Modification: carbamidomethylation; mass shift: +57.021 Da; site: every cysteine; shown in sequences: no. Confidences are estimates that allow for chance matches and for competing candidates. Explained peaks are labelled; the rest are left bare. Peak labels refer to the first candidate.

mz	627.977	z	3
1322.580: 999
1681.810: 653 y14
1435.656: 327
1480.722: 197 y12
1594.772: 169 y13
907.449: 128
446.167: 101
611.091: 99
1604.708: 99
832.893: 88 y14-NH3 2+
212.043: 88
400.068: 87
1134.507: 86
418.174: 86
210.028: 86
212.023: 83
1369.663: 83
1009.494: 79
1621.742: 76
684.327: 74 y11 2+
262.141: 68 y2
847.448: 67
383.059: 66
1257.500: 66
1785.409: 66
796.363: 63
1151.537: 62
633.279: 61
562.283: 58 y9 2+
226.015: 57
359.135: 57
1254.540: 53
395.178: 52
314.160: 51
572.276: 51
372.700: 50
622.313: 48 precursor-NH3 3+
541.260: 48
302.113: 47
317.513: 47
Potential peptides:
1) SLSNIDELYSLRNDDK - probable, 90%
Mods: none | Cleavages seen: 6 of 15 | Precursor neutral mass: 1880.909 Da | Residues the ladder does not order: S1-L2, D6-E7, L8-D14, D15-K16

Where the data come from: The sample is from Saccharomyces cerevisiae. Sample conditions: material: mitochondria. Proteins were subjected to digestion with trypsin. Tandem mass spectra were obtained on impact II. Fragment m/z values are singly charged equivalents where a charge could be assigned, and as recorded otherwise.